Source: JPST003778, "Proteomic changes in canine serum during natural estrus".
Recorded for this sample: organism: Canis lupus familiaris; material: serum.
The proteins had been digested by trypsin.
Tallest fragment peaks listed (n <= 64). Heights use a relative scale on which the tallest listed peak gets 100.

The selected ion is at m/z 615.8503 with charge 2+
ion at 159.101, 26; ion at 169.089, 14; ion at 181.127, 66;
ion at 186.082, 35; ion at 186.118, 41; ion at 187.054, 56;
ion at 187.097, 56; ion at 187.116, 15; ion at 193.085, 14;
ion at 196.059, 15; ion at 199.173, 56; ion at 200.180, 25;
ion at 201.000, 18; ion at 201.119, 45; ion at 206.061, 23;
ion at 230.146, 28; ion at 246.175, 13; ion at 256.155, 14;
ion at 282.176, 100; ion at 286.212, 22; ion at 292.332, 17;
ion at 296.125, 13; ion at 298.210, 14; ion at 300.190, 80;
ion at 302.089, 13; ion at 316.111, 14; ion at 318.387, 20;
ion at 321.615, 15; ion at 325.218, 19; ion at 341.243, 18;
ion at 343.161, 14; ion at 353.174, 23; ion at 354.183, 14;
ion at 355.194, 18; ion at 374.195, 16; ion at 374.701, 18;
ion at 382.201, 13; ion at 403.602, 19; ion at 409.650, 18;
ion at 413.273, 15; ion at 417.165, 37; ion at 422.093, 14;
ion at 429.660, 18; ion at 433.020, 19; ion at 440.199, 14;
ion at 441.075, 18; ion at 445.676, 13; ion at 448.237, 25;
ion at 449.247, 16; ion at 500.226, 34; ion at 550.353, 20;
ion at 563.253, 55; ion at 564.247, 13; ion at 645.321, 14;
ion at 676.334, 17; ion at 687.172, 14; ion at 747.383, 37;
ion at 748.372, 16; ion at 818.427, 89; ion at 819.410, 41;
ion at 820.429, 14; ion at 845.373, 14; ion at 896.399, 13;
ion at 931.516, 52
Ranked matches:
- VSLLAAIDEATK, 0.90
PTMs: none; Calculated mass: 1229.6867 Da; Mass error: -0.5 ppm; Intensity explained: 25%; Bond coverage: 4 of 11; Residues whose order the peaks leave open: V1-L3, A6-D8, E9-K12
Peak assignments:
| m/z | ion |
|---|---|
| 282.176 | b3-18 |
| 818.427 | y8 |
| 300.190 | b3 |
| 747.383 | y7 |
| 230.146 | y2-18 |
| 448.237 | y4 |
| 374.195 | y7^2+ |
| 413.273 | b4 |
| 298.210 | internal-LLA |
| 316.111 | internal-DEA |